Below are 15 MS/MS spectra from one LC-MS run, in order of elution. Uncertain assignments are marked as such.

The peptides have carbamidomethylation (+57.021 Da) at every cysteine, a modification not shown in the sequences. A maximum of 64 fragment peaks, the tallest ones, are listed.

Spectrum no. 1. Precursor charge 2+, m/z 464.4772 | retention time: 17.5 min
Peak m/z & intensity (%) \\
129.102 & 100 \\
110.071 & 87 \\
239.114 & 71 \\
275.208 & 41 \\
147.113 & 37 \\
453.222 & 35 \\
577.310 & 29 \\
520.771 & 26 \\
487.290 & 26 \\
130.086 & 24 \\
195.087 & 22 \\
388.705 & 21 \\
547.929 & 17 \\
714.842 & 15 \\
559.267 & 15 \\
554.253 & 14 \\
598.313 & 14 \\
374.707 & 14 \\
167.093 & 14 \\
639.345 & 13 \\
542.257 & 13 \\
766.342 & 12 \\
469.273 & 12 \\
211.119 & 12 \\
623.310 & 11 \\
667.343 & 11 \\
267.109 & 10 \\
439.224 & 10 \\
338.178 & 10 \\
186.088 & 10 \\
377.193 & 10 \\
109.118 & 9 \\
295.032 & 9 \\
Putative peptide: no confident match

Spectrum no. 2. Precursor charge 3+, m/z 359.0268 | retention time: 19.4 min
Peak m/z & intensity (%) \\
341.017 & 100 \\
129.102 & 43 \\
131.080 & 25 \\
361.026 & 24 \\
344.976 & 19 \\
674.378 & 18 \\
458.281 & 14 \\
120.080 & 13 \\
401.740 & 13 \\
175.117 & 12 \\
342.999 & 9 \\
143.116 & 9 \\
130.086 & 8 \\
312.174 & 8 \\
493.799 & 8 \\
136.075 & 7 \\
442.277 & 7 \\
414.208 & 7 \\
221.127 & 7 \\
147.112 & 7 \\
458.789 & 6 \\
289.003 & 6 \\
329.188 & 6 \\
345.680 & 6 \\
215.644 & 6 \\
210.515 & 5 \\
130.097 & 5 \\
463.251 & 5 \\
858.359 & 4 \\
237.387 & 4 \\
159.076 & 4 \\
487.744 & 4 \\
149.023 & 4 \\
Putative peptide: unknown

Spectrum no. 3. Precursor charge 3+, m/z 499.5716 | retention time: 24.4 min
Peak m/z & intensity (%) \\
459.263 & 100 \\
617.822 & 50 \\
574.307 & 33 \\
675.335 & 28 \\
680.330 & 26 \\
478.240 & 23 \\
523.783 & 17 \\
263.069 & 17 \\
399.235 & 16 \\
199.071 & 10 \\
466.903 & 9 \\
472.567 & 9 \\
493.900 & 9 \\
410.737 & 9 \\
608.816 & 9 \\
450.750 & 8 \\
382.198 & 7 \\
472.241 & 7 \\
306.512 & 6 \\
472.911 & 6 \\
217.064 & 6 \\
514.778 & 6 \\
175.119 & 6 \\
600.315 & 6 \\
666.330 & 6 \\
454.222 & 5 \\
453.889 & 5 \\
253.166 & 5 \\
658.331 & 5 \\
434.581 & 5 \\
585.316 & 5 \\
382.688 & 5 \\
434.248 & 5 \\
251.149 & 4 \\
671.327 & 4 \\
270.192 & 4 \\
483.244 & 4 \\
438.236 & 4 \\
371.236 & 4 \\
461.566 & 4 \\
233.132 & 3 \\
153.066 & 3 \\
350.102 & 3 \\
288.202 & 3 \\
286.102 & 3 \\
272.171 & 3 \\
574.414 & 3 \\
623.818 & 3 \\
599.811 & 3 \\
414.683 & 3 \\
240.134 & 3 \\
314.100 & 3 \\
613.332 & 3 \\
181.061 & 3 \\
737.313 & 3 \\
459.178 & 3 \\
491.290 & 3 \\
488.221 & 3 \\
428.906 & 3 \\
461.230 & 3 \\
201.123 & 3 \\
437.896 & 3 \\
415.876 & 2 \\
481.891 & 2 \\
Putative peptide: not identified

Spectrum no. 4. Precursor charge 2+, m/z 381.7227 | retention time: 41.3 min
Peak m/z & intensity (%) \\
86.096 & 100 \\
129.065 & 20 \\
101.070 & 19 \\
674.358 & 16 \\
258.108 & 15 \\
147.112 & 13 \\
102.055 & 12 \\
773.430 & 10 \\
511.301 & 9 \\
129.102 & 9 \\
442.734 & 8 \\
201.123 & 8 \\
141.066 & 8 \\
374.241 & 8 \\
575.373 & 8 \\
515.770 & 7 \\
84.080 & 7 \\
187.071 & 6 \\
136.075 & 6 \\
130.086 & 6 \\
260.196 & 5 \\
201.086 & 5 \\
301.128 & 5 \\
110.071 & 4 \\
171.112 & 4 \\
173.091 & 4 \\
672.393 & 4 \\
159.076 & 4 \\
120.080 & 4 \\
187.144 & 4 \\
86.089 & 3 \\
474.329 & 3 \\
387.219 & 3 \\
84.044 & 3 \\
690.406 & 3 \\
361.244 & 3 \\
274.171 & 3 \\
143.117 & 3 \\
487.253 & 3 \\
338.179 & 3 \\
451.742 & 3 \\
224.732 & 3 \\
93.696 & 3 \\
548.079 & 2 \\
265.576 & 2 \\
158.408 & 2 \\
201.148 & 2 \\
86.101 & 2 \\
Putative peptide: none found

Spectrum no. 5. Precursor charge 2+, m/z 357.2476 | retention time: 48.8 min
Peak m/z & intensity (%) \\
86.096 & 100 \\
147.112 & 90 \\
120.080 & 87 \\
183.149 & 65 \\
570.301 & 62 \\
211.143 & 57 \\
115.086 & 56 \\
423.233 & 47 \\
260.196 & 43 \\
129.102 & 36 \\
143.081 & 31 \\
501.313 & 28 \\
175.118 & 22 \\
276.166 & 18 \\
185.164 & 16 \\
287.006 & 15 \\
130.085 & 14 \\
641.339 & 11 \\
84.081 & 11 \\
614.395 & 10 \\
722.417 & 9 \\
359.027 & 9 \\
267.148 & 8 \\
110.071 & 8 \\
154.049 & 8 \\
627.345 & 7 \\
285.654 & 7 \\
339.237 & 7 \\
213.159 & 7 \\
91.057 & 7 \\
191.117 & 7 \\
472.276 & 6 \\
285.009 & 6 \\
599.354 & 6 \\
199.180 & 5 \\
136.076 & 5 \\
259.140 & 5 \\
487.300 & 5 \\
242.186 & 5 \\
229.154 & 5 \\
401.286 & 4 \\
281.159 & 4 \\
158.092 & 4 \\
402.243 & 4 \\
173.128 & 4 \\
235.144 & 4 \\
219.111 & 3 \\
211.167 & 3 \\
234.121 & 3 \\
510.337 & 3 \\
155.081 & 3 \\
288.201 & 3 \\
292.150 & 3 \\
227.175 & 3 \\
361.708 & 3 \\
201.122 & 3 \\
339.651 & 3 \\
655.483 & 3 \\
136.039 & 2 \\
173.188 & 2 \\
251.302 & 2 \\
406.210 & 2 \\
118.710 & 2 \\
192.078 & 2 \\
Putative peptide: no peptide assigned

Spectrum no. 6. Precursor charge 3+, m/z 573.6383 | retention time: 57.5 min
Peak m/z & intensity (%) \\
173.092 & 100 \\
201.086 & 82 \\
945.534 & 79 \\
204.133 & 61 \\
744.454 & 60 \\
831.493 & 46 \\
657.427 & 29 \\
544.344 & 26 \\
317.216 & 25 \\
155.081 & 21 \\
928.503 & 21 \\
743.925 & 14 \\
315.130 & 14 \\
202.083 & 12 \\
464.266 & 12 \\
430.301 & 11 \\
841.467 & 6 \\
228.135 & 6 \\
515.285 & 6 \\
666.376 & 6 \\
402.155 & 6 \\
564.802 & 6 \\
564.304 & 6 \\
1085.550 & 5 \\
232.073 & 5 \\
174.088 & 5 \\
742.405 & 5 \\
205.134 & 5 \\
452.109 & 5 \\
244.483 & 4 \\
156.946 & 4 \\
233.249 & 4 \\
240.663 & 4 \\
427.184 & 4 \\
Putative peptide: unassigned

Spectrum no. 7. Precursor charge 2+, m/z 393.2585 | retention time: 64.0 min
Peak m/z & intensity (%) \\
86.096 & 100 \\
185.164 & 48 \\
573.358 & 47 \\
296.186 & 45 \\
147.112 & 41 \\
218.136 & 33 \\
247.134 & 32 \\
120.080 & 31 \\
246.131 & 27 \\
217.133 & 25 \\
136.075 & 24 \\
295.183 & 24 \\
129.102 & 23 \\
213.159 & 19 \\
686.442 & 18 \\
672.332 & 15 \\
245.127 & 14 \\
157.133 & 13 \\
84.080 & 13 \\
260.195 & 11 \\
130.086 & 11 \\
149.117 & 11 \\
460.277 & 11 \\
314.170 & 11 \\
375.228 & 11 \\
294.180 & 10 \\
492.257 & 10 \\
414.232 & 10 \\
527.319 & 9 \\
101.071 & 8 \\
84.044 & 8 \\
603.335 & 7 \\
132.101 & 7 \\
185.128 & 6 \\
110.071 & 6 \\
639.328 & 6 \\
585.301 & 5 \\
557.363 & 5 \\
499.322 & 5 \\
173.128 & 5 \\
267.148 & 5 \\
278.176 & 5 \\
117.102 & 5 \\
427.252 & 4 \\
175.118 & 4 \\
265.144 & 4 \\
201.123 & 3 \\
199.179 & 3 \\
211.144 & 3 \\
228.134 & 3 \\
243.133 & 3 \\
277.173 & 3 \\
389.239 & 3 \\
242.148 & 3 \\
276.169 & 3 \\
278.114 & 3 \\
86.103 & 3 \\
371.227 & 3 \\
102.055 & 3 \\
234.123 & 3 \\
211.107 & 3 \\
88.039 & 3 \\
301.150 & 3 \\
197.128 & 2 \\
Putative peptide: VLLAELK (95%)
Interpreted peaks: 86.096 = imm L/I; 185.164 = a2; 573.358 = y5; 147.112 = y1; 129.102 = y1-H2O; 213.159 = b2; 686.442 = y6; 84.080 = imm K-NH3; 260.195 = y2; 130.086 = y1-NH3; 460.277 = y4; 314.170 = LAE internal; 84.044 = imm E-H2O; 278.176 = y5-H2O^2; 427.252 = LLAE internal; 389.239 = y3; 371.227 = y3-H2O; 102.055 = imm E

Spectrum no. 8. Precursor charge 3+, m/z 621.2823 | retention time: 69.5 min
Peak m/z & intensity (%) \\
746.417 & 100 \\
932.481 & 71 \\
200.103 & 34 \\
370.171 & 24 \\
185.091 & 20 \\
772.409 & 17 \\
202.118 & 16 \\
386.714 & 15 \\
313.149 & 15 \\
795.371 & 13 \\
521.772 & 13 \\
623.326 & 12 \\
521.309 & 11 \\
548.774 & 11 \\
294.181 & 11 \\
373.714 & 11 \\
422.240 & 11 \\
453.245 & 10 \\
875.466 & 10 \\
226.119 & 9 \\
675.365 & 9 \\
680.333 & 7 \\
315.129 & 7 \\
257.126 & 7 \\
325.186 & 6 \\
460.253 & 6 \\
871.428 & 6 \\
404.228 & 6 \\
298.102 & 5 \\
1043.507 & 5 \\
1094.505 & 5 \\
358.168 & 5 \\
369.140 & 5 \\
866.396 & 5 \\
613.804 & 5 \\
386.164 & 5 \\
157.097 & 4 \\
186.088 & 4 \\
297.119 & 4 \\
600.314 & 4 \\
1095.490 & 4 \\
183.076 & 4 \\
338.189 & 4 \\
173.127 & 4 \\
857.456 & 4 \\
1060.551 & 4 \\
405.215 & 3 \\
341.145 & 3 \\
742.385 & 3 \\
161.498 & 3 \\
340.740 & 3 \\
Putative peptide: no reliable match

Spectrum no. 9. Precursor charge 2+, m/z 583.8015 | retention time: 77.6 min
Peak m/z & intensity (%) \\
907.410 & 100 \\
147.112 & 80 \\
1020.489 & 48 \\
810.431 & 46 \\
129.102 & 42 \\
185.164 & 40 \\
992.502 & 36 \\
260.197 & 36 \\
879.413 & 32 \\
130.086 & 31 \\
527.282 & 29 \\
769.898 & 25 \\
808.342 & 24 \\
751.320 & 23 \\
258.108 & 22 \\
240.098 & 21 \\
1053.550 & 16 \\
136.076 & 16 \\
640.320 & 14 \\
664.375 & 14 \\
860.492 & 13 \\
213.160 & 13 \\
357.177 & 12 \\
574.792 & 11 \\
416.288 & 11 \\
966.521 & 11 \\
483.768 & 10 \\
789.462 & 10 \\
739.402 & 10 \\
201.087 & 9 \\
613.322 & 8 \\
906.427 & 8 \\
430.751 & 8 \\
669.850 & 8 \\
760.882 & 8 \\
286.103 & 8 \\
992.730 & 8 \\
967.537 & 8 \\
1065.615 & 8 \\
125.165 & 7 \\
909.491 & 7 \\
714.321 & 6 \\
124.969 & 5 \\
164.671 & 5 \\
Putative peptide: AEGAMHVPGGLK (35%)
Interpreted peaks: 907.410 = b10; 147.112 = y1; 1020.489 = b11; 129.102 = y1-H2O; 992.502 = a11; 260.197 = y2; 879.413 = a10; 130.086 = y1-NH3; 258.108 = b3; 240.098 = b3-H2O; 574.792 = p-H2O^2; 966.521 = y10; 483.768 = y10^2; 201.087 = b2; 909.491 = y9

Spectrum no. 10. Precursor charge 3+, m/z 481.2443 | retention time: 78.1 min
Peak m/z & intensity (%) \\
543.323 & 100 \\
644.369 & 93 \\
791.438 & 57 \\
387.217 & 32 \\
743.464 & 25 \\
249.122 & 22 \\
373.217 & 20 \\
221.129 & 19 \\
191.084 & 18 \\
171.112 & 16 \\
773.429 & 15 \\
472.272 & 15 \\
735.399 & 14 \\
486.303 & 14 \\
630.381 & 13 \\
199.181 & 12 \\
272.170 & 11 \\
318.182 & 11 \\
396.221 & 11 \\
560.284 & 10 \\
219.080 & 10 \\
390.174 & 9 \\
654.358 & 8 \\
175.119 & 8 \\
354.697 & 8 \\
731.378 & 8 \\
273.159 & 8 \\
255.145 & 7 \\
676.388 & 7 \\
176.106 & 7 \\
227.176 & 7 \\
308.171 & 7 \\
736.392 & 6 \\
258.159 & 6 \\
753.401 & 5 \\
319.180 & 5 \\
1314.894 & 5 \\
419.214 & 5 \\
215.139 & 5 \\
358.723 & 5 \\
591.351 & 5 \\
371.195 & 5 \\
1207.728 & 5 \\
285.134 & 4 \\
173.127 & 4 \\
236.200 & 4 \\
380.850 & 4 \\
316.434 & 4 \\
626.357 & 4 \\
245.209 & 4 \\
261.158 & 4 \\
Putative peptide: no reliable match
Several fragments fit a peptide of similar m/z: GLFTGLTPR/2 at m/z 481.27, with 171.112 = b2; 175.119 = y1; 272.170 = y2; 318.182 = b3; 373.217 = y3; 486.303 = y4; 543.323 = y5; 644.369 = y6; 791.438 = y7

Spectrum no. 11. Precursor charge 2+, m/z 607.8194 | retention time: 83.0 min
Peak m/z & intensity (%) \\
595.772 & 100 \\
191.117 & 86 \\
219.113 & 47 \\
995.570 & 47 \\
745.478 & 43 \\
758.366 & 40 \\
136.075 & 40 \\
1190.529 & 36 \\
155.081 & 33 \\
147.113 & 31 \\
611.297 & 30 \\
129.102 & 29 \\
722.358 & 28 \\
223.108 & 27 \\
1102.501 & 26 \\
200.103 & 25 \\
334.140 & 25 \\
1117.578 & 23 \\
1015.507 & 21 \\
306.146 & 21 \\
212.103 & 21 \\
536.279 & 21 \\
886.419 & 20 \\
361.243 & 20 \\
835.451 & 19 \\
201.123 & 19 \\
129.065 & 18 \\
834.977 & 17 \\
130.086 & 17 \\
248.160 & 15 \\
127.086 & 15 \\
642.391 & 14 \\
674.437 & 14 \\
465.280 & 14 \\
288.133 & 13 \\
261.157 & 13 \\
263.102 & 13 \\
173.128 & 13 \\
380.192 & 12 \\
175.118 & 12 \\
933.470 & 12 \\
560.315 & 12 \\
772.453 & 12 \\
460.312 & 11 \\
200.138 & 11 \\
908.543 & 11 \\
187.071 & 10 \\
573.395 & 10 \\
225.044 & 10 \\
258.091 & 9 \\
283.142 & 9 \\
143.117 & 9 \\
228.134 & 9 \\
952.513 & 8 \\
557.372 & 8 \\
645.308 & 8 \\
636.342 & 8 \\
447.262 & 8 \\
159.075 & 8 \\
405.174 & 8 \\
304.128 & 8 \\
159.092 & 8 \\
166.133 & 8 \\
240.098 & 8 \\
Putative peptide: unknown

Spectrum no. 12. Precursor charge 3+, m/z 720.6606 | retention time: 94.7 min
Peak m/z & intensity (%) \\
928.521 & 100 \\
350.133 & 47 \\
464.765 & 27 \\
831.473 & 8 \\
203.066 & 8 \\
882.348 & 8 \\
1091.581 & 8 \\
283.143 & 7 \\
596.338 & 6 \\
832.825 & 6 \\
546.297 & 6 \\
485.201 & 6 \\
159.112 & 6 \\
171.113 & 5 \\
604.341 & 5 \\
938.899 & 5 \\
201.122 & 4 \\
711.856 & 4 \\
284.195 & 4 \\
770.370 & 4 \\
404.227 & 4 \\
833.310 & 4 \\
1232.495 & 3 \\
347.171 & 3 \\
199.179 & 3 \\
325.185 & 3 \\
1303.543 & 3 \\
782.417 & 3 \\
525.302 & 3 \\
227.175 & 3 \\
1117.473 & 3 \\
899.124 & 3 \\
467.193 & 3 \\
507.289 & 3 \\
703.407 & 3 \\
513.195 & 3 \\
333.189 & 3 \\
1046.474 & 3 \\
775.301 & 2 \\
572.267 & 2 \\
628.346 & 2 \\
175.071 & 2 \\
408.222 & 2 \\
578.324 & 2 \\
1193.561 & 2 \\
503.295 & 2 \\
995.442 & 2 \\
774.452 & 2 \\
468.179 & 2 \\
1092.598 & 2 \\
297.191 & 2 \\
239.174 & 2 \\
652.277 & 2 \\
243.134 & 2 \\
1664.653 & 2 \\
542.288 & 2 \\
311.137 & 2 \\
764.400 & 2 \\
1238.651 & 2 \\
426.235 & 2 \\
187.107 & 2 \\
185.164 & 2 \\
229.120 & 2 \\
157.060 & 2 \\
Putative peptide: SDPEM(+15.99)GWVPEPPAM(+15.99)TLGASR (40%)
Interpreted peaks: 203.066 = b2; 604.341 = y6; 333.189 = y3; 175.071 = a2; 503.295 = y5

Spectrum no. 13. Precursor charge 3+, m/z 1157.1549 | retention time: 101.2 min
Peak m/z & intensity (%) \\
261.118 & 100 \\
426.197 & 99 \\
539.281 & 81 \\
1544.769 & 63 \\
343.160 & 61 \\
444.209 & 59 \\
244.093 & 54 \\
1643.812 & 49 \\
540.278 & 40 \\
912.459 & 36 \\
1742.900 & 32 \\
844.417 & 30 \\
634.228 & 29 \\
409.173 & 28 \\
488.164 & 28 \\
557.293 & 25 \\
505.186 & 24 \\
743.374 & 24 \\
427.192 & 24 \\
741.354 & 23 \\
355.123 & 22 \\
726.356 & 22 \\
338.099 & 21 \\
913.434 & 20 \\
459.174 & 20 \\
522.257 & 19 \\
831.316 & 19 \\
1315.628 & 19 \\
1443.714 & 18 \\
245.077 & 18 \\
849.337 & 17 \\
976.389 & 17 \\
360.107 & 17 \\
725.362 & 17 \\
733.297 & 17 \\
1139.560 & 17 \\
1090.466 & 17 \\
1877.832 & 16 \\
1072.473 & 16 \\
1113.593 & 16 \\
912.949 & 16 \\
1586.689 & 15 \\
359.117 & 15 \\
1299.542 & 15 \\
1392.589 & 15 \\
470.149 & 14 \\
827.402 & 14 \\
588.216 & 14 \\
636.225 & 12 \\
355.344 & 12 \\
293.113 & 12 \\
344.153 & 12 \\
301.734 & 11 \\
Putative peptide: none found

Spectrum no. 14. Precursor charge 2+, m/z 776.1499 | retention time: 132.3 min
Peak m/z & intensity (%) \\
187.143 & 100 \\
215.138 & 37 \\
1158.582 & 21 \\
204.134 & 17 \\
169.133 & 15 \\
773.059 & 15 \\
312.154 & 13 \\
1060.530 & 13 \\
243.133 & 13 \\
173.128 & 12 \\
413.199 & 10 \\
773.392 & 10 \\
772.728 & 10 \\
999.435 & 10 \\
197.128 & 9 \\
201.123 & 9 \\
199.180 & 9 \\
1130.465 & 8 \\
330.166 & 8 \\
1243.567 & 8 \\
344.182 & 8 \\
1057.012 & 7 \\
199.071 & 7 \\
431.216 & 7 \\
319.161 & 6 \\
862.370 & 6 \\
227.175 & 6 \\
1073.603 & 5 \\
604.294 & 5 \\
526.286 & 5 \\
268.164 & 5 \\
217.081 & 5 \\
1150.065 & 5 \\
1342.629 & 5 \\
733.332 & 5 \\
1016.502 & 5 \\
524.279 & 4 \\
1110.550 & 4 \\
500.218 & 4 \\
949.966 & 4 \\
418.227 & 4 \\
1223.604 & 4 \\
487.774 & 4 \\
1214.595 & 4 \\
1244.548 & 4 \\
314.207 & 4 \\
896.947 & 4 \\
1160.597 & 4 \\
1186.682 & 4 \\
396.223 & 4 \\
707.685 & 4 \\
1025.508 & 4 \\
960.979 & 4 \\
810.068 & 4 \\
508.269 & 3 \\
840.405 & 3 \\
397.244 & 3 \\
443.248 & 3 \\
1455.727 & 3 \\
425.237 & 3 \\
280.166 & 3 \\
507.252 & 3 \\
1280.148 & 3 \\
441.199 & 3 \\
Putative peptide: no peptide assigned
Several fragments fit a peptide of similar m/z: TIESILEPVAQQISHLVIMHEEGEVDGK/4 at m/z 776.15, with 204.134 = y2; 215.138 = b2; 319.161 = y3; 344.182 = b3; 418.227 = y4; 431.216 = b4; 604.294 = y6; 733.332 = y7; 999.435 = y9; 1243.567 = y11; 1342.629 = y12

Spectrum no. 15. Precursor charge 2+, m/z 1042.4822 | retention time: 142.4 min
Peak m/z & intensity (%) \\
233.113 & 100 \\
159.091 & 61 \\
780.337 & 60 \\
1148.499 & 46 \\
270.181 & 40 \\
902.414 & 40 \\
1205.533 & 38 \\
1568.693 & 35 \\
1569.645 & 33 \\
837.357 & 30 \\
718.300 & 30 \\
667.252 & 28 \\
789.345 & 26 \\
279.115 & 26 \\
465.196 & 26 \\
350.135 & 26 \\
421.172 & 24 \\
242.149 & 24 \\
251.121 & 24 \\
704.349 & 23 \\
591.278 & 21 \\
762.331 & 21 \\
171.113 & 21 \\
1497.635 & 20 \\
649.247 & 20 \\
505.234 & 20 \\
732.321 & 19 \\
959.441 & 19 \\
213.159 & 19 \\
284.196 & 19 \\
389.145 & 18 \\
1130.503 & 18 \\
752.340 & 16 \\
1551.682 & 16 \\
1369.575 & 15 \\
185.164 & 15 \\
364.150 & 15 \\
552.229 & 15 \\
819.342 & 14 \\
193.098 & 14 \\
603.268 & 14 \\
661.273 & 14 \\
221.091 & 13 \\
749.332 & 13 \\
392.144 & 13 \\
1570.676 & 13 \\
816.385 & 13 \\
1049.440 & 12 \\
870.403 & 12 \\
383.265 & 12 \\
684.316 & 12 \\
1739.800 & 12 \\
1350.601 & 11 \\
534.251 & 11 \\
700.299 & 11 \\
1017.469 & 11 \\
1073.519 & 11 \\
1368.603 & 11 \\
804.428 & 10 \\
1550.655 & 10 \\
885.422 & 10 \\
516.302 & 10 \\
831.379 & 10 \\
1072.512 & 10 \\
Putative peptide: no reliable match

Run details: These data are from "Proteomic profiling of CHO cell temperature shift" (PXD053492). Sample origin: Cricetulus griseus. Cells were lysed in RIPA buffer with sonication, then digested with trypsin by semi-automated SP3. Peptides were separated by nano C18 reversed-phase LC with a 150 min gradient and analysed by Orbitrap DDA (top 20 HCD) in positive mode. Recorded for this sample: strain: CHO-K1 (monoclonal antibody producing); material: cells; medium: SFM-II; treatment: temperature shift to 31 °C. Digestion: trypsin. Instrument = Orbitrap Eclipse; fragmentation = HCD.